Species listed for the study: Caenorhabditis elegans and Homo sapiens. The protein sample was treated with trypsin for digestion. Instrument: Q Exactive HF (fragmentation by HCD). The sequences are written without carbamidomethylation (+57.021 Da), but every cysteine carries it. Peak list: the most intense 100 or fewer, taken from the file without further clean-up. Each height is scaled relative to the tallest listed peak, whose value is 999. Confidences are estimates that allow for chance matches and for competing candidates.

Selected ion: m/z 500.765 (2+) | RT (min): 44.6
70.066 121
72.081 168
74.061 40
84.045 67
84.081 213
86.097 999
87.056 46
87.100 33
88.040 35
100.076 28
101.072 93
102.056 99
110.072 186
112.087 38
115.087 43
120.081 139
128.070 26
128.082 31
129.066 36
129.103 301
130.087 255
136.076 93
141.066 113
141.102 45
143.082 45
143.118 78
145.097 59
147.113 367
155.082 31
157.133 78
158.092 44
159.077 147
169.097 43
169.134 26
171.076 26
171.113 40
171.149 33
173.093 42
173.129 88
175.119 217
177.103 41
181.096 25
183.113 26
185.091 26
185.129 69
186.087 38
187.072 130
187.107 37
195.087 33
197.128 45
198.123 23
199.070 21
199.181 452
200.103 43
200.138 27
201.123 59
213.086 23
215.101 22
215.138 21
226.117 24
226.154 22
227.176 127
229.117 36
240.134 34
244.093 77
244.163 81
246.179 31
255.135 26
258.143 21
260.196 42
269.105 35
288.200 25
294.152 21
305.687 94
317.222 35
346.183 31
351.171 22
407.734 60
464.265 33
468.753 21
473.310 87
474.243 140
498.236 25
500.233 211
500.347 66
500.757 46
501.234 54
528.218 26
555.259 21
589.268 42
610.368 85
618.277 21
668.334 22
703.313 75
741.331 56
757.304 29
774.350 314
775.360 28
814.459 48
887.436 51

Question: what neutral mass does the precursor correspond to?
The calculation (m/z − 1.00728) × 2 returns 999.515 Da.

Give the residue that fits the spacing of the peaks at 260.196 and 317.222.
Gap: 57.026 | Match: glycine (G) | Residue mass: 57.021

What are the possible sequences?
GEGFHGVGIK (99%)

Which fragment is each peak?
72.08 imm V; 84.05 imm E-H2O; 84.08 imm K-NH3; 86.10 imm L/I; 87.10 imm L/I isotope; 102.06 imm E; 110.07 imm H; 120.08 imm F; 129.10 y1-H2O; 130.09 y1-NH3; 147.11 y1; 159.08 a2; 187.07 b2; 244.09 b3; 260.20 y2; 305.69 y6++; 317.22 y3; 407.73 y8++; 473.31 y5; 528.22 b5; 610.37 y6; 741.33 b8; 814.46 y8

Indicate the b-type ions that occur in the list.
b2, b3, b5 and b8.

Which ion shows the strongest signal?
The peak at m/z 86.097 is the ion imm L/I, which here means the immonium ion of leucine or isoleucine.

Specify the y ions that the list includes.
y1, y2, y3, y5, y6 and y8.